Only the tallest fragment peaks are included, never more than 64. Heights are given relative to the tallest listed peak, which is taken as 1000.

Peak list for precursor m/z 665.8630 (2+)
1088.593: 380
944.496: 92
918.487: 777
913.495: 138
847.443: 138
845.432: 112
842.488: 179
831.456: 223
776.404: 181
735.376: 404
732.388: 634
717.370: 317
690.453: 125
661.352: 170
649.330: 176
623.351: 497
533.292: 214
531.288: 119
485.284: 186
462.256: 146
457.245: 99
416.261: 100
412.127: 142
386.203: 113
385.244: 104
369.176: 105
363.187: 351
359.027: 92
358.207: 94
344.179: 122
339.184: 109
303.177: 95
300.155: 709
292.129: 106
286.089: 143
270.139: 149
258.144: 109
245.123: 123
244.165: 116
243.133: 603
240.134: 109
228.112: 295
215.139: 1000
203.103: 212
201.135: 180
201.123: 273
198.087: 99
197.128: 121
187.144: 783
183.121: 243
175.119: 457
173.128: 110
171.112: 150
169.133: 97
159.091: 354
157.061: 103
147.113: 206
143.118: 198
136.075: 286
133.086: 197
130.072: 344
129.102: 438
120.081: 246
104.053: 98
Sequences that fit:
1) LEGLSVAQAVSEK, 99%
Molecular formula: C57H99N15O21
Matched intensity: 39%
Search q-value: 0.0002
Protein: Lipoxygenase (LOC112292633, A9U1H4)
Protein positions: 474-486
Peak assignments: a2+ = 215.14, y9+ = 918.49, b3+ = 300.16, y7+ = 732.39, b2+ = 243.13, y1-H2O+ = 129.10, y11+ = 1088.59, y3+ = 363.19, y8+ = 831.46, y5+ = 533.29, y1+ = 147.11, y6+ = 661.35, y4+ = 462.26, internal SVAQ = 386.20, y2-H2O+ = 258.14

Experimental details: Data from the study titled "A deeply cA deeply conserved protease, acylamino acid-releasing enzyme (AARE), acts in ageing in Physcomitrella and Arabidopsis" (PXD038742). The study examines the role of acylamino acid-releasing enzymes (AARE), proteases acting on oxidized proteins, in plant ageing in the moss Physcomitrella and in Arabidopsis. Proteomics here covers immunoprecipitations of Citrine-tagged PpAARE isoforms from Physcomitrella protonema to identify the tagged protein and its interaction partners, including other AARE isoforms. Sample conditions: organism: Physcomitrella patens. The peptides come from proteins digested with trypsin. Which instrument? Q Exactive.